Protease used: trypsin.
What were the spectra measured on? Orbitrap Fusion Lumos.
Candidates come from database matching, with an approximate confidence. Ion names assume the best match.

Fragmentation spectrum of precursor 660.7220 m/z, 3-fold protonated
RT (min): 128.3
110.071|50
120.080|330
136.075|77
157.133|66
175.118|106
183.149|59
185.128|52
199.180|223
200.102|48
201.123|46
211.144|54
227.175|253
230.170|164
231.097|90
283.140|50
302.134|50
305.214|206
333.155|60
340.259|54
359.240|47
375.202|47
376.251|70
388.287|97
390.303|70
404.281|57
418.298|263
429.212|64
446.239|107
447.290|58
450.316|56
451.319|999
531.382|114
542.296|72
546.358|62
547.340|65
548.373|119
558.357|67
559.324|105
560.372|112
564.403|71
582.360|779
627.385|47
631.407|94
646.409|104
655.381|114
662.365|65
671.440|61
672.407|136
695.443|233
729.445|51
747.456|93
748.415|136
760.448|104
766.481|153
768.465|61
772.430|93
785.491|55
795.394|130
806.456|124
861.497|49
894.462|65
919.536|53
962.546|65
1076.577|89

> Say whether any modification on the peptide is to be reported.
Yes; a TMTpro tag on K15.

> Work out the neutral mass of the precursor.
Applying (m/z − 1.00728) × 3 yields 1979.144 Da.

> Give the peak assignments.
- 120.080: immonium F
- 157.133: internal LA-CO
- 185.128: internal LA
- 199.180: a2
- 200.102: internal AQ
- 227.175: b2
- 231.097: internal TE
- 302.134: internal TEA
- 305.214: intact tag
- 333.155: internal ANF
- 340.259: b3
- 375.202: internal NFL
- 446.239: internal LANF
- 451.319: y1
- 582.360: y2
- 655.381: b6-NH3
- 672.407: b6
- 695.443: y3
- 766.481: y4
- 768.465: b7-NH3
- 785.491: b7

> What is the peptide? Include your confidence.
ILLANFLAQTEALMK(+304.21)
Assignment confidence: 0.99